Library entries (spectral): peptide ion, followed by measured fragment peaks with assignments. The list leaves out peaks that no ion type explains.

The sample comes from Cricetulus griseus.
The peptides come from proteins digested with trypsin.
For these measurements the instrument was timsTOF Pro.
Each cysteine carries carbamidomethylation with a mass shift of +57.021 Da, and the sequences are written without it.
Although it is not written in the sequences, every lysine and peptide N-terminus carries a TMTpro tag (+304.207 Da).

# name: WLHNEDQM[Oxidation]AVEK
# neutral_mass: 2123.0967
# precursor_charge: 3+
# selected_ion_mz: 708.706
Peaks
110.072(100) (H immonium)
451.320(12) (y1)
463.296(7) (a1)
491.293(20) (b1)
496.182(3) (internal HNED)
541.269(2) (b6-18^2)
541.770(3) (b6-17^2)
562.349(3) (y2-18)
580.362(32) (y2)
604.377(43) (b2)
605.793(3) (b7-17^2)
679.309(2) (b8-17^2)
679.428(15) (y3)
687.370(3) (p-64^3)
713.437(8) (a3)
723.346(3) (b9^2)
732.455(3) (y4-18)
741.436(21) (b3)
750.467(24) (y4)
833.505(6) (y5-64)
855.485(18) (b4)
956.522(3) (a5)
984.519(17) (b5)
1008.530(2) (y6-17)
1099.548(42) (b6)
1199.608(10) (a7)
1227.607(34) (b7)
1310.640(12) (b8-64)
1374.642(21) (b8)
1569.822(2) (y11-64)
END
Estimated confidence: 0.99

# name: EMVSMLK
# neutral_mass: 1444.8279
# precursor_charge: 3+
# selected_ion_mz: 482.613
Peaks
406.262(36) (a1)
434.256(100) (b1)
451.319(45) (y1)
537.301(24) (a2)
564.404(22) (y2)
565.296(96) (b2)
636.367(14) (a3)
664.362(29) (b3)
695.451(3) (y3)
723.401(5) (a4)
733.386(18) (b4-18)
751.398(18) (b4)
END
Estimated confidence: 0.99

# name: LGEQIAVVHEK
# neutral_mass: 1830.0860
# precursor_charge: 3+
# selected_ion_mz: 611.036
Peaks
110.072(77) (H immonium)
305.213(5) (intact tag)
313.189(14) (internal QIA)
359.215(10) (y3^2)
390.303(3) (a1)
418.301(15) (b1)
475.317(20) (b2)
576.368(4) (a3)
580.357(26) (y2)
604.358(60) (b3)
699.400(4) (y3-18)
704.421(22) (a4)
715.388(5) (b4-17)
717.417(22) (y3)
732.419(100) (b4)
845.513(28) (b5)
916.546(34) (b6)
986.599(3) (y6)
1015.607(3) (b7)
END
Estimated confidence: 0.99